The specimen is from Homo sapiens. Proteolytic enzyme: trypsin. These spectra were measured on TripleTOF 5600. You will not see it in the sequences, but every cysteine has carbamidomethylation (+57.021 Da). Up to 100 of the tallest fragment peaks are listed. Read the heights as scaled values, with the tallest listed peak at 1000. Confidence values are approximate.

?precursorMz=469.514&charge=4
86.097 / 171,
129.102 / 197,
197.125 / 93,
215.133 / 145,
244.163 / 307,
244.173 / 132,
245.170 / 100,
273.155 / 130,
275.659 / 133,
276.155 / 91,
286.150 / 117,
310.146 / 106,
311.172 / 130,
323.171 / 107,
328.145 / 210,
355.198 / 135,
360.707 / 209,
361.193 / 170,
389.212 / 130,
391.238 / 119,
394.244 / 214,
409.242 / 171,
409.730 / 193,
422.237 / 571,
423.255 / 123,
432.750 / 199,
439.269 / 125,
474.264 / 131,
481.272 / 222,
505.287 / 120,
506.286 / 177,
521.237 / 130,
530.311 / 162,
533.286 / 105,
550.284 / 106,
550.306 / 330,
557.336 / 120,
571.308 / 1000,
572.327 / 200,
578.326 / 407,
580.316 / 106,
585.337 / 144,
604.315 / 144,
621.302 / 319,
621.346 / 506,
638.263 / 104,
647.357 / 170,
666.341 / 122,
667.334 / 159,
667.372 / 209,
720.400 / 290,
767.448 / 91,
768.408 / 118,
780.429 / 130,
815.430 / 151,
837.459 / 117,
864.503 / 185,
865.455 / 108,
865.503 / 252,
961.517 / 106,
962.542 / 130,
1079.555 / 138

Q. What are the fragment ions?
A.
| m/z | ion |
|---|---|
| 244.16 | y_2 |
| 474.26 | y_4 |
| 571.31 | y_5 |
| 432.75 | y_8^2 |
| 961.52 | y_9 |
| 481.27 | y_9^2 |
| 578.33 | y_11^2 |
| 323.17 | b_4 |
| 422.24 | b_5 |
| 550.31 | b_6 |
| 621.35 | b_7 |
| 720.40 | b_8 |
| 129.10 | y_1-H2O |
| 355.20 | y_3-H2O |
| 604.32 | b_7-NH3 |
| 394.24 | a_5 |
| 585.34 | int(PPPPPV) |

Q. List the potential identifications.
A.
- PAGPVQAVPPPPPVPTEPK: 99%

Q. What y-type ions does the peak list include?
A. y2, y4, y5, y8, y9 and y11.